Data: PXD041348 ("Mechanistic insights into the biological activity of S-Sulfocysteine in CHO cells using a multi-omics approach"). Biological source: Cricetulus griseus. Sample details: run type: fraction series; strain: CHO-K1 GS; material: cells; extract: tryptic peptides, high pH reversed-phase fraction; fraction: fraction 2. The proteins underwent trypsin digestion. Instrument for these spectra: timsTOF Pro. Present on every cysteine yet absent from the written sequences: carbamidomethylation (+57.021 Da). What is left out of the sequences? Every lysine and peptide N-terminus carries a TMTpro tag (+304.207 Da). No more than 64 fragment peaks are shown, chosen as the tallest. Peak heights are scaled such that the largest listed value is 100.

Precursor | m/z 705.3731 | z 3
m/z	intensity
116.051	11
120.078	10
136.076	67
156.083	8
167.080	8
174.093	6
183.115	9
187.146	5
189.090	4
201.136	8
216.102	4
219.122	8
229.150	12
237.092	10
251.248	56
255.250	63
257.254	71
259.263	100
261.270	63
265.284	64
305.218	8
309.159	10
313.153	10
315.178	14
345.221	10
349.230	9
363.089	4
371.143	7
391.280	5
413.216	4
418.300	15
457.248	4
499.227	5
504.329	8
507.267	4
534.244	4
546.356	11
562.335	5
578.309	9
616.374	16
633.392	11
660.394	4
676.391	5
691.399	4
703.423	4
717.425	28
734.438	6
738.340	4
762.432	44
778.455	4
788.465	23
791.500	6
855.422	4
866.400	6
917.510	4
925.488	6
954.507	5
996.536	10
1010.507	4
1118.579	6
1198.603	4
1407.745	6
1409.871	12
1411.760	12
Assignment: LQSEYANSEATISQLR - confident, 99%
Chemical formula: C84[13C]7H149N23[15N]2O32 | Precursor mass error: -0.1 ppm | Backbone bonds with an ion: 10 of 15 | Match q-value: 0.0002 | Source protein: Early endosome antigen 1 (LOC100758601, A0A8C2LK40) | Protein's organism: Cricetulus griseus | Order not fixed by the main ion series: N7-S8, I12-R16
Assigned peaks: 136.076 -> imm Y | 418.300 -> b1+ | 546.356 -> b2+ | 616.374 -> y5+ | 633.392 -> b3+ | 717.425 -> y6+ | 734.438 -> a4+ | 762.432 -> b4+ | 788.465 -> y7+ | 917.510 -> y8+ | 925.488 -> b5+ | 996.536 -> b6+ | 1118.579 -> y10+